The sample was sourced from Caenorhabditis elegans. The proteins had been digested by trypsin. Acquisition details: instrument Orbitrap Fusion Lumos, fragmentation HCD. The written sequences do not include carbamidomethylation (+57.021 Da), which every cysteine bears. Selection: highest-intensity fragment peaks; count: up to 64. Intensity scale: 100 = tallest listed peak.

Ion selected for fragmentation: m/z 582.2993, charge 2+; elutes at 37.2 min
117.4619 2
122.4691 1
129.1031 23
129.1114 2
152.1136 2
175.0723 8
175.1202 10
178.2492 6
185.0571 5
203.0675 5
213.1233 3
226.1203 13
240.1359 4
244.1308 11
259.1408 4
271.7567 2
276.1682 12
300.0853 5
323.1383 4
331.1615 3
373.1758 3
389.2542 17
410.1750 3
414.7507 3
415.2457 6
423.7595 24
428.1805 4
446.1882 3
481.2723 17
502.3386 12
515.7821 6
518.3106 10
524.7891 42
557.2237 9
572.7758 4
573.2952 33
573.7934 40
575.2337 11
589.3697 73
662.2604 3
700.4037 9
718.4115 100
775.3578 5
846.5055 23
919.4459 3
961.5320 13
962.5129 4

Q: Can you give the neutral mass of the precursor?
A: It comes to 1162.584 Da, via (m/z − 1.00728) × 2.

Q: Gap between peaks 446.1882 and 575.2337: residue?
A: The spacing of 129.0455 matches glutamate (E), whose residue mass is 129.0426.

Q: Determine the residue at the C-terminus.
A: Arginine, written R.

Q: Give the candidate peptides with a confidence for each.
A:
- DSDKESIITR	99%

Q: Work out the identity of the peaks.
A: y1 175.1202, y2 276.1682, y3 389.2542, y4 502.3386, y5 589.3697, y6 718.4115, y7 846.5055, y7²⁺ 423.7595, y8 961.5320, y8²⁺ 481.2723, y9²⁺ 524.7891, b2 203.0675, b4 446.1882, b5 575.2337, b6 662.2604, b7 775.3578, y2-NH3 259.1408, y6-H2O 700.4037, y7-H2O²⁺ 414.7507, y7-NH3²⁺ 415.2457, y9-H2O²⁺ 515.7821, b2-H2O 185.0571, b3-H2O 300.0853, b4-H2O 428.1805, b5-H2O 557.2237, a2 175.0723, precursor-H2O²⁺ 573.2952, precursor-NH3²⁺ 573.7934, int(DK) 244.1308, int(SDK) 331.1615, int(DKE) 373.1758

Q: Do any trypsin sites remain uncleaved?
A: The number of missed sites is 1: after K4.

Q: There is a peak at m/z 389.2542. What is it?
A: The ion y3 gives the peak at m/z 389.2542; it corresponds to the last 3 residues (ITR), charge 1+.

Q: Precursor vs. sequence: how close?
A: m/z (calc) = 582.2988; error = +0.9 ppm.

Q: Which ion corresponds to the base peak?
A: m/z 718.4115 is assigned as y6, that is, the last 6 residues (ESIITR), charge 1+.